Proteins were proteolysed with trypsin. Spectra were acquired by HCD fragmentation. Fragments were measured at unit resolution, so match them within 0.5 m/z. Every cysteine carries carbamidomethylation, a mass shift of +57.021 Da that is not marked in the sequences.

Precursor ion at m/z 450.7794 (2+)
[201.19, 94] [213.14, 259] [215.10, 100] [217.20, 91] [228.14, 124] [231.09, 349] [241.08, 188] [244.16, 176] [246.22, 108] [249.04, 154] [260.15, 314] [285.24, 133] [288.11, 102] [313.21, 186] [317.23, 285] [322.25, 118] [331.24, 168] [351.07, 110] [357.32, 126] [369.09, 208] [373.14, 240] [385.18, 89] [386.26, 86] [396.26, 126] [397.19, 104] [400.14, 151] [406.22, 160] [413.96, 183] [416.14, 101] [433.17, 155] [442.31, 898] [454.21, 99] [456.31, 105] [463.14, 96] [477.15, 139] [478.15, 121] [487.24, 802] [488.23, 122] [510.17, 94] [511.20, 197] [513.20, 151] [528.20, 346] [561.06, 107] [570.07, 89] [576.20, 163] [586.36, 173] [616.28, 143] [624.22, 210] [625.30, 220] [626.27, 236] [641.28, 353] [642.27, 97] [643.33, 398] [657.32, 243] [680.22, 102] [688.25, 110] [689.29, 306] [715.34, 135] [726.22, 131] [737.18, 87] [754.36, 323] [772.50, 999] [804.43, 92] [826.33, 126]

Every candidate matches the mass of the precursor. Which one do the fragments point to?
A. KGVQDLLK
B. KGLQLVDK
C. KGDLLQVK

A. b and y ion matches: 12 for A, 4 for B and 8 for C.

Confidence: 99%
Identified fragments: 260.15 is y2; 373.14 is y3; 488.23 is y4; 616.28 is y5; 715.34 is y6; 772.50 is y7; 285.24 is b3; 528.20 is b5; 641.28 is b6; 754.36 is b7; 510.17 is b5-H2O; 511.20 is b5-NH3; 624.22 is b6-NH3; 642.27 is b6 iso1